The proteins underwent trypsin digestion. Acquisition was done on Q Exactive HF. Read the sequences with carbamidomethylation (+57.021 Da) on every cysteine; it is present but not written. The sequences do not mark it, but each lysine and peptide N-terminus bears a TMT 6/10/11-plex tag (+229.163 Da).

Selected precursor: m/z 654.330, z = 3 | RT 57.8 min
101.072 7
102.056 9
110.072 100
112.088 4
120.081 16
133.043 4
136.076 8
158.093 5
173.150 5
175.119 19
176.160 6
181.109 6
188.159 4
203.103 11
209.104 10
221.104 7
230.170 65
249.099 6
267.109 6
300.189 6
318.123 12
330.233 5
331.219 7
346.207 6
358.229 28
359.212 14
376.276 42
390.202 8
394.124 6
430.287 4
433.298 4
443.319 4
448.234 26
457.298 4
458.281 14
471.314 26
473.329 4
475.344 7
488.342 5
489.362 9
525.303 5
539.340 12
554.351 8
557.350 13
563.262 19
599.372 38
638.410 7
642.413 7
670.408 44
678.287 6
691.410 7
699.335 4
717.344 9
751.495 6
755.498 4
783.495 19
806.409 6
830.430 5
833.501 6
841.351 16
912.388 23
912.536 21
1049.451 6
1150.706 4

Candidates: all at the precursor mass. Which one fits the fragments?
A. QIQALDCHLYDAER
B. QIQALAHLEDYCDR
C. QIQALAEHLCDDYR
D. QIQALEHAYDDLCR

QIQALEHAYDDLCR, candidate D. The b and y ions that match come to 6 for A, 6 for B, 7 for C and 14 for D.

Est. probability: 0.99
Fragment annotation: y1 = 175.119 | y3 = 448.234 | y4 = 563.262 | y5 = 678.287 | y6 = 841.351 | y7 = 912.388 | y8 = 1049.451 | b1 = 358.229 | b2 = 471.314 | b3 = 599.372 | b4 = 670.408 | b5 = 783.495 | b6 = 912.536 | b7 2+ = 525.303 | y1-NH3 = 158.093 | y2-NH3 = 318.123 | a1 = 330.233 | a2 = 443.319 | a4 = 642.413 | a5 = 755.498 | int(HA-CO) = 181.109 | int(HA) = 209.104 | int(EH-H2O) = 249.099 | int(EH) = 267.109 | int(YDD) = 394.124 | imm(Q) = 101.072 | imm(E) = 102.056 | imm(H) = 110.072 | imm(R-NH3) = 112.088 | imm(C(cam)) = 133.043 | imm(Y) = 136.076 | intact tag = 230.170
Likely co-fragmented peptide: EVVLYVK/2 at m/z 654.42, with y1 = 376.276 | b2 = 458.281 | y2 = 475.344 | b3 = 557.350 | y3 = 638.410 | y4 = 751.495 | b5 = 833.501